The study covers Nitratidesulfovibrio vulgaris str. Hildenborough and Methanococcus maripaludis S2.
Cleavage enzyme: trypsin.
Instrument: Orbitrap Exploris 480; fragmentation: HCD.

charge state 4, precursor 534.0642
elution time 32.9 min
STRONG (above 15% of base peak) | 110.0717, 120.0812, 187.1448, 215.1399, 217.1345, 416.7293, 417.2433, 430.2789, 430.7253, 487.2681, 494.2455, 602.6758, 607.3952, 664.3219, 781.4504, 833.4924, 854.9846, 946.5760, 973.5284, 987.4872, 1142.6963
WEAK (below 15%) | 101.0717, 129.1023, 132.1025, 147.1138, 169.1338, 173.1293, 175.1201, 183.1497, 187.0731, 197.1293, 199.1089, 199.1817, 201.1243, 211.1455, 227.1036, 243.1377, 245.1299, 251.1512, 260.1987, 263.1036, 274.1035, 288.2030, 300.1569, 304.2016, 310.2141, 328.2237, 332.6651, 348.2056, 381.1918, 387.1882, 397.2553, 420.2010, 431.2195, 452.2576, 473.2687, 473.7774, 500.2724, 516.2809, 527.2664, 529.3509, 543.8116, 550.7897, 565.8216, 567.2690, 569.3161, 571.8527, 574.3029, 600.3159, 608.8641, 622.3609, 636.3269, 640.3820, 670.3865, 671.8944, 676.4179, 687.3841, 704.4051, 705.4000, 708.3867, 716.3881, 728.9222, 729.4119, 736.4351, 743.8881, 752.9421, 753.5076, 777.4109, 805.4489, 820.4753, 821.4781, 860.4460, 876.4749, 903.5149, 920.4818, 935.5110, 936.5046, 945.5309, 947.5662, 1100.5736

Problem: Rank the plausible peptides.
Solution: TIIPFGPQHPVLPEPLHLK
Probability correct: 99%

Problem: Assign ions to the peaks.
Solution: 101.0717 is immonium Q; 110.0717 is immonium H; 120.0812 is immonium F; 129.1023 is y1-H2O; 147.1138 is y1; 183.1497 is IP-CO internal; 187.1448 is a2; 197.1293 is b2-H2O; 199.1089 is PE-CO internal; 211.1455 is IP internal; 215.1399 is b2; 217.1345 is PF-CO internal; 227.1036 is PE internal; 245.1299 is PF internal; 251.1512 is LH internal; 260.1987 is y2; 304.2016 is y5²⁺; 310.2141 is b3-H2O; 328.2237 is b3; 348.2056 is PLH internal; 397.2553 is y3; 420.2010 is GPQH internal; 452.2576 is y16⁴⁺; 487.2681 is b9-H2O²⁺; 527.2664 is PFGPQ internal; 571.8527 is y10²⁺; 574.3029 is PEPLH internal; 602.6758 is y16³⁺; 607.3952 is y5; 640.3820 is y11²⁺; 664.3219 is PFGPQH internal; 687.3841 is PEPLHL internal; 704.4051 is y12²⁺; 736.4351 is y6; 752.9421 is y13²⁺; 781.4504 is y14²⁺; 833.4924 is y7; 854.9846 is y15²⁺; 903.5149 is y16²⁺; 946.5760 is y8; 973.5284 is b9-H2O; 1142.6963 is y10